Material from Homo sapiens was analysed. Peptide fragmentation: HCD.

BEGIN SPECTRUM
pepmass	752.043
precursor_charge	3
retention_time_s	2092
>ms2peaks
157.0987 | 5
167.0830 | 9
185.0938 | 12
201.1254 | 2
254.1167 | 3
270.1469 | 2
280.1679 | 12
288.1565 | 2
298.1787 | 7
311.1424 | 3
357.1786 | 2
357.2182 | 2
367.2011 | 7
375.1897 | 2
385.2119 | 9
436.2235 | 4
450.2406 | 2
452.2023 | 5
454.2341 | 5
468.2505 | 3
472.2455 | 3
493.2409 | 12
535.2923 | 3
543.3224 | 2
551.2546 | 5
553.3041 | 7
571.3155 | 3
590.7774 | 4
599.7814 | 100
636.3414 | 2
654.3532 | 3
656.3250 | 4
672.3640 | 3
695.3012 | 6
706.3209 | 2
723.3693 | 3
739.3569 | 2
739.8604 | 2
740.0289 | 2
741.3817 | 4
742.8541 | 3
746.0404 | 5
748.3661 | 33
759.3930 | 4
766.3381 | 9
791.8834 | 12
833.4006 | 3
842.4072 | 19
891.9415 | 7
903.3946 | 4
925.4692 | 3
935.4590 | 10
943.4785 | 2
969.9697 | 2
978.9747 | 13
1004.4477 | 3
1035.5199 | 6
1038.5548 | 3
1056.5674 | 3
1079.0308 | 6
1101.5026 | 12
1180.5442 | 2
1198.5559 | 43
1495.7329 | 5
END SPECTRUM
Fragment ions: 157.0987 (a(2)), 167.0830 (b(2)-H2O), 185.0938 (b(2)), 201.1254 (int SL), 270.1469 (int SLS-H2O), 280.1679 (b(3)-H2O), 288.1565 (int SLS), 298.1787 (b(3)), 357.2182 (a(4)), 367.2011 (b(4)-H2O), 375.1897 (int SLSS), 385.2119 (b(4)), 452.2023 (y(9) 2+), 454.2341 (b(5)-H2O), 472.2455 (b(5)), 493.2409 (y(5)), 543.3224 (a(6)), 551.2546 (y(11) 2+), 553.3041 (b(6)-H2O), 571.3155 (b(6)), 590.7774 (y(12)-H2O 2+), 599.7814 (y(12) 2+), 654.3532 (b(7)-H2O), 656.3250 (y(13) 2+), 672.3640 (b(7)), 695.3012 (y(7)), 739.3569 (y(15)-H2O 2+), 739.8604 (y(15)-NH3 2+), 741.3817 (b(8)-H2O), 746.0404 (precursor-H2O 3+), 748.3661 (y(15) 2+), 759.3930 (b(8)), 766.3381 (y(8)), 791.8834 (y(16) 2+), 833.4006 (y(17)-H2O 2+), 842.4072 (y(17) 2+), 891.9415 (y(18) 2+), 903.3946 (y(9)), 925.4692 (b(10)-H2O), 935.4590 (y(19) 2+), 943.4785 (b(10)), 969.9697 (y(20)-H2O 2+), 978.9747 (y(20) 2+), 1004.4477 (y(10)), 1035.5199 (y(21) 2+), 1038.5548 (b(11)-H2O), 1056.5674 (b(11)), 1079.0308 (y(22) 2+), 1101.5026 (y(11)), 1180.5442 (y(12)-H2O), 1198.5559 (y(12)), 1495.7329 (y(15))
Candidates:
* PSLSSVTSPSLPPTHASDSGSSR (99%)
Chemical formula: C93H152N28O37
Intensity explained: 94%
Cleavages seen: 16 of 22
Species: Homo sapiens
Observed mass: 2253.107 Da
Order taken from the database: P9-S10, S17-D18, S19-R23